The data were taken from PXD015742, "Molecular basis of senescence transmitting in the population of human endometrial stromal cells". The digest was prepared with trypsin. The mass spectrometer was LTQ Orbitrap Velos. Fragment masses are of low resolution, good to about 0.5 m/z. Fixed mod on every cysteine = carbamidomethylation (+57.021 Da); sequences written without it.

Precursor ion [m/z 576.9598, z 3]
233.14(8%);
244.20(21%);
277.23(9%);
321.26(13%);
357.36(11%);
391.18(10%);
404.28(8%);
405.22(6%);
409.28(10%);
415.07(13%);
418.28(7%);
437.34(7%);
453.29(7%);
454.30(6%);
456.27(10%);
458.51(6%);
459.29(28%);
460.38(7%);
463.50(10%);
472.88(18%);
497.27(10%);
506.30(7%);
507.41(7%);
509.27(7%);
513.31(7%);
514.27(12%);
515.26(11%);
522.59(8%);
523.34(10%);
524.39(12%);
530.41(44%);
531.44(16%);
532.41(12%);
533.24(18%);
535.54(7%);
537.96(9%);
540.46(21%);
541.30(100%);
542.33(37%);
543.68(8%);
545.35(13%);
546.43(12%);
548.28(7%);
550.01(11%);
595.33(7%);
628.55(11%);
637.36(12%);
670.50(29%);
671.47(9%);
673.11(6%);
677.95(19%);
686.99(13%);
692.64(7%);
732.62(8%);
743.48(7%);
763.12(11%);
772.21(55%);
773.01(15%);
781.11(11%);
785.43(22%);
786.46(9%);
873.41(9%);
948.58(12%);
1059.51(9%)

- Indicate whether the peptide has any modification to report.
  Nope.

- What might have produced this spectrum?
  1. ADPHSLCYDITVIPK | 99%

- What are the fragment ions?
  772.21 y13^2, 530.41 b9^2, 670.50 y6, 785.43 y7, 540.46 y5-NH3, 244.20 y2, 677.95 b12-H2O^2, 472.88 b8^2, 686.99 b12^2, 948.58 y8, 637.36 b11^2, 357.36 y3, 456.27 y4, 391.18 b7^2, 1059.51 b9, 671.47 y6 M+1, 786.46 y7 M+1, 743.48 b13^2

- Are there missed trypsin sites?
  No.

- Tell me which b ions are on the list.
  b7, b8, b9, b11, b12 and b13.